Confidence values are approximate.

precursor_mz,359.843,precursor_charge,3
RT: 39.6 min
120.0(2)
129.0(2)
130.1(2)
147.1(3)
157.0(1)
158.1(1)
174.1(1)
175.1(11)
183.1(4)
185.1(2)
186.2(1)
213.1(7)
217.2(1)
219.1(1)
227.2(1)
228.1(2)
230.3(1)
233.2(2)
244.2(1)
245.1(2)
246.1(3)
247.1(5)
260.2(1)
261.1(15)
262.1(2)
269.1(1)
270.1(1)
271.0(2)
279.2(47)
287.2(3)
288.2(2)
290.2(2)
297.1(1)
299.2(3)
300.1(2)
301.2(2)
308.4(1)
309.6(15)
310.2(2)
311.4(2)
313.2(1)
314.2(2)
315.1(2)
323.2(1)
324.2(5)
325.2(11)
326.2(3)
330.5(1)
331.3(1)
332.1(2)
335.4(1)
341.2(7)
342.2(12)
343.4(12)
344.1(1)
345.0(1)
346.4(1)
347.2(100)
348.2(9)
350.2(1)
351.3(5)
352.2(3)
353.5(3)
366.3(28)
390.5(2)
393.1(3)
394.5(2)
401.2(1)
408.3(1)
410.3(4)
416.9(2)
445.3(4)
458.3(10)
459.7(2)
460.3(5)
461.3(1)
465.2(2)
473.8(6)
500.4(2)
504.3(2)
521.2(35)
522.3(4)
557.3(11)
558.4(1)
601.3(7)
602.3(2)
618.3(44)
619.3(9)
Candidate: MNFQPLGDR (confidence 0.99)
Mods: none
Chemical formula: C46H72N14O14S
Bonds covered: 8 of 8
Precursor neutral mass: 1076.507 Da
Fragment matches:
ion	m/z
y1	175.1
y2	290.2
y3	347.2
y4	460.3
y5	557.3
y5++	279.2
y8++	473.8
b2	246.1
b3	393.1
b4	521.2
b4++	261.1
b5	618.3
b5++	309.6
b6++	366.3
y4 isotope	461.3
b4 isotope	522.3
y5 isotope	558.4
b5 isotope	619.3

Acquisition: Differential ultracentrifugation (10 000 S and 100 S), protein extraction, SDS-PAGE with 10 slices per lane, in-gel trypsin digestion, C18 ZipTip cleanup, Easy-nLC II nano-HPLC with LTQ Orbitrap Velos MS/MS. Recorded for this sample: run type: fraction series; organism: Methanosaeta and Candidatus Velamenicoccus archaeovorus (enrichment culture); material: cells; medium: methanogenic medium with limonene as carbon source; fraction: gel slice 10. The peptides come from proteins digested with trypsin. Instrument used: LTQ Orbitrap Velos. Fragmentation used: CID. The fragment scans are low resolution (about ±0.5 m/z).